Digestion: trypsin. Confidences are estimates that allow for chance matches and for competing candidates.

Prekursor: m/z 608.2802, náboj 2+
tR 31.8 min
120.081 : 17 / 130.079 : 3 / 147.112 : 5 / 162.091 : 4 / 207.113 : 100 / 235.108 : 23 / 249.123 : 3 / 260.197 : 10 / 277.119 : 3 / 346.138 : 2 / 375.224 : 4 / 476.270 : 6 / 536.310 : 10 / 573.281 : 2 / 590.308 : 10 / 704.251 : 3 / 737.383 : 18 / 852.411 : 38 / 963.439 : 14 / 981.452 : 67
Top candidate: SFEDFNTDLK (prob. 99%)
Elemental formula: C54H78N12O20
Monoisotopic mass: 1214.5455 Da
Bond coverage: 7 of 9
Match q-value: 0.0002
Precursor neutral mass: 1214.546 Da
Explained peaks: 207.113 a2, 981.452 y8, 852.411 y7, 235.108 b2, 737.383 y6, 120.081 imm F, 963.439 y8-H2O, 260.197 y2, 476.270 y4, 147.112 y1, 375.224 y3, 277.119 internal-FE, 249.123 internal-FE-CO, 346.138 b3-H2O